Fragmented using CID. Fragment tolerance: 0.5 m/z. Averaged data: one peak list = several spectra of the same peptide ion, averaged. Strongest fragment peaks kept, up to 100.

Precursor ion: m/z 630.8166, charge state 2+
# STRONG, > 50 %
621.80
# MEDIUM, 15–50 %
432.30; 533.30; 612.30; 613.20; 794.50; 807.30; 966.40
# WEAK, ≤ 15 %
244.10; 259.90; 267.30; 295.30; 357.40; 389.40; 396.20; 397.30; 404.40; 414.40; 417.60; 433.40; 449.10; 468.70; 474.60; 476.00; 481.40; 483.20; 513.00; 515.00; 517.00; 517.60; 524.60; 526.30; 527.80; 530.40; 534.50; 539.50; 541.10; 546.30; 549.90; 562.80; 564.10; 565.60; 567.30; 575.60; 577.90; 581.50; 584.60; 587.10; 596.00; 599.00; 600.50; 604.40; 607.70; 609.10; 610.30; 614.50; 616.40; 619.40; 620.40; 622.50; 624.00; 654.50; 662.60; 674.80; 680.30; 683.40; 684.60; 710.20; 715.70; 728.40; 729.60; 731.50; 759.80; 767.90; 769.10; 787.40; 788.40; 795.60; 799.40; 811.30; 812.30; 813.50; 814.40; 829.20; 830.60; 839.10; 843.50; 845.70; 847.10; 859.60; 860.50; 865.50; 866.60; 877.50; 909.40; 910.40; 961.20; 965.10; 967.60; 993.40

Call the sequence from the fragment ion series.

The neutral mass is 1259.619 Da for the 2+ precursor at m/z 630.8166.

Beginning at water plus a proton (19.018), read the y ions from the C-terminus:
y(n) 432.30: +413.28 = a gap that this step does not resolve
y(n) 533.30: +101.00 = T
y(n) 680.30: +147.00 = F
y(n) 794.50: +114.20 = N
y(n) 865.50: +71.00 = A
y(n) 966.40: +100.90 = T
Remaining mass between the last y ion and MH+: 294.23 = possibly F + F, or F + M(+15.99), or M + Y, or M(+15.99) + M(+15.99) (order not shown)

Beginning at a proton (1.007), read the b ions from the N-terminus:
b2 295.30: +294.29 = possibly F + F, or F + M(+15.99), or M + Y, or M(+15.99) + M(+15.99) (order not shown)
b3 396.20: +100.90 = T
b(n) 728.40: +332.20 = a gap that this step does not resolve

Partial sequence: <294.29>TANFT<413.28>.

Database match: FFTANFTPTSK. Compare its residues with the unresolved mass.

- FF: calculated 294.137, observed 294.29
- PTSK: calculated 413.227, observed 413.28
Whole peptide: calculated 1259.619 Da, measured 1259.619.

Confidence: 99%
Fragment assignments: {"prec-H2O^2": 621.80, "y_9": 966.40, "y_7": 794.50, "y_5": 533.30, "y_4": 432.30, "y_9 13C": 967.60, "b_7-H2O": 811.30, "y_8": 865.50, "y_6": 680.30, "y_7 13C": 795.60, "y_8 13C": 866.60, "b_6": 728.40, "b_2": 295.30, "b_3": 396.20, "b_8-NH3": 909.40, "b_8-NH3 13C": 910.40}